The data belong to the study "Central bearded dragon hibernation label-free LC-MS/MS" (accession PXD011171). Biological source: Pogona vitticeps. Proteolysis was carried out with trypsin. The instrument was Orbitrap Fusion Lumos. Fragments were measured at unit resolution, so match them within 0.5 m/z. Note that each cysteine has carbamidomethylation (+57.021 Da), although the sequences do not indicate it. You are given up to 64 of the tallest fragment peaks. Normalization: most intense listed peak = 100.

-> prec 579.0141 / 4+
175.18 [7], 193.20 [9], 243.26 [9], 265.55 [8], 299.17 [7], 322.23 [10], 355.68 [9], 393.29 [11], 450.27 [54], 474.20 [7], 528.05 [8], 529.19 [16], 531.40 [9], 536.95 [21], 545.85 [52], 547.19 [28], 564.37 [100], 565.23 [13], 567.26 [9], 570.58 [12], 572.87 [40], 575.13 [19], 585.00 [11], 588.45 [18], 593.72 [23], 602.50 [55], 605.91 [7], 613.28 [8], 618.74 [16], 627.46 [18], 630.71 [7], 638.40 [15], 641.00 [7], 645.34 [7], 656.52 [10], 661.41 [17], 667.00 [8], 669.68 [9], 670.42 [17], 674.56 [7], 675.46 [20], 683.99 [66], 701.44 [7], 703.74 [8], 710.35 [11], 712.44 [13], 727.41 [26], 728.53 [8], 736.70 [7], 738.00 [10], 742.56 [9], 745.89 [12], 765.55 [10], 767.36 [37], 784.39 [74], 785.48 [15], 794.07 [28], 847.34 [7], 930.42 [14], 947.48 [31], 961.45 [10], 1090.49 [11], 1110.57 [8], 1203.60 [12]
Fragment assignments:
ion	m/z
y1	175.18
b2	243.26
y2	322.23
y3	393.29
y4	450.27
y8²⁺	474.20
b4	531.40
b9-H2O²⁺	536.95
b9²⁺	545.85
y5	564.37
y5+i	565.23
b10²⁺	602.50
b16³⁺	641.00
b11²⁺	683.99
y6-NH3	710.35
y6	727.41
y6+i	728.53
b12²⁺	765.55
y7-NH3	767.36
y7	784.39
y7+i	785.48
b13²⁺	794.07
b7	847.34
y8-NH3	930.42
y8	947.48
b8	961.45
b9	1090.49
y9	1110.57
b10	1203.60
Peptide matches:
- NKCKDNSNEIYYGYNGAFR: 0.99
Modified residues: only the fixed ones; Molecular formula: C100H145N29O33S; Calculated mass: 2312.0280 Da; Precursor error: -0.3 ppm; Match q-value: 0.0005; Precursor neutral mass: 2312.027 Da; Order not shown by the fragments: N1-K2, C3-K4, D5-S7